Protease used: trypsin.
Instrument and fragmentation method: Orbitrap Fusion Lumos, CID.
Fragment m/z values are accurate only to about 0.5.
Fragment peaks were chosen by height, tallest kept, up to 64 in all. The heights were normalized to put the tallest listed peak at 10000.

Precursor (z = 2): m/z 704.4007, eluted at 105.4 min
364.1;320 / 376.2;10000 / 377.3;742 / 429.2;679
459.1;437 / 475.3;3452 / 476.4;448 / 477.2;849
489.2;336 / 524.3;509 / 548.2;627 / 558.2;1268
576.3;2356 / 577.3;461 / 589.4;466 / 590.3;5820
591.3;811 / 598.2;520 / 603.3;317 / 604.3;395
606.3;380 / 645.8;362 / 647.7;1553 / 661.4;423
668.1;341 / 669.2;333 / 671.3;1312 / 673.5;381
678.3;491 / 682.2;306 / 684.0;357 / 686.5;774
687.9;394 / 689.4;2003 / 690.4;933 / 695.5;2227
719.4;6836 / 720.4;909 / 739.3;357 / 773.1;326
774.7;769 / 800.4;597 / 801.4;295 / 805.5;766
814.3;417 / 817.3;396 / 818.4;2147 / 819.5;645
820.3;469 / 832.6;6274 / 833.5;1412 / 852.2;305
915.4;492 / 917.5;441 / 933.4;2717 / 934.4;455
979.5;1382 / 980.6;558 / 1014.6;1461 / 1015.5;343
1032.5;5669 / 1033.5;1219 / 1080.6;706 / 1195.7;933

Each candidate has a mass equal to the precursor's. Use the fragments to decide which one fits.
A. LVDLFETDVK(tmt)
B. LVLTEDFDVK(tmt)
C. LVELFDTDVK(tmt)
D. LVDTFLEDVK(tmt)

D fits best. Matched ions (b and y): 11 for A, 11 for B, 10 for C and 16 for D.

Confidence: almost certain
Peak identities: y1 (376.2); y1 iso1 (377.3); b4 (429.2); y2 (475.3); y2 iso1 (476.4); b5-H2O (558.2); b5 (576.3); b5 iso1 (577.3); y3 (590.3); y3 iso1 (591.3); y9 2+ (647.7); a6 (661.4); b6-H2O (671.3); b6 (689.4); b6 iso1 (690.4); prec-H2O 2+ (695.5); y4 (719.4); y4 iso1 (720.4); b7-H2O (800.4); b7-H2O iso1 (801.4); b7 (818.4); b7 iso1 (819.5); y5 (832.6); y5 iso1 (833.5); b8-H2O (915.4); b8 (933.4); b8 iso1 (934.4); y6 (979.5); y6 iso1 (980.6); b9-H2O (1014.6); b9-H2O iso1 (1015.5); b9 (1032.5); b9 iso1 (1033.5); y7 (1080.6); y8 (1195.7)